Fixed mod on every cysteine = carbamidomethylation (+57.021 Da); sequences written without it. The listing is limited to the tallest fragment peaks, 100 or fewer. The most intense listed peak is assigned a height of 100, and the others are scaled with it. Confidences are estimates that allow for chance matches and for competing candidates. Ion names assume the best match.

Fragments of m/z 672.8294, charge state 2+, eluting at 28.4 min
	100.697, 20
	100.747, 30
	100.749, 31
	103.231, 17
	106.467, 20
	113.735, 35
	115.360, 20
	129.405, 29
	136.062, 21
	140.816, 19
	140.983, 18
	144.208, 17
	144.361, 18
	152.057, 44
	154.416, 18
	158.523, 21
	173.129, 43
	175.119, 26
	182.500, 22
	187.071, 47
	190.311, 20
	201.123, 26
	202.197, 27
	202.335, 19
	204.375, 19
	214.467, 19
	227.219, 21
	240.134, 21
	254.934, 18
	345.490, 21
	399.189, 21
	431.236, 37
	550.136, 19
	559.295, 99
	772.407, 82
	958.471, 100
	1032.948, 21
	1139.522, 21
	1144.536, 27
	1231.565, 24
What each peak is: 175.119: y1 +R | 431.236: y4 +AAN | 559.295: y5 +Q | 772.407: y7 +NV | 958.471: y9 +GE | 1144.536: y11 +GE | 1231.565: y12 +S | 201.123: b2 +LS | 240.134: b3-H2O | 173.129: a2 | 187.071: internal GE
Assignment: LSGEGENVQAANR (confidence 99%)
Monoisotopic mass: 1343.6430 Da; Error: +1.0 ppm; Cleavages seen: 7 of 12; Residues whose order the peaks leave open: G3-E4, G5-E6, N7-V8, A10-N12

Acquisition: Proteolytic enzyme: trypsin. Spectrometer: Q Exactive.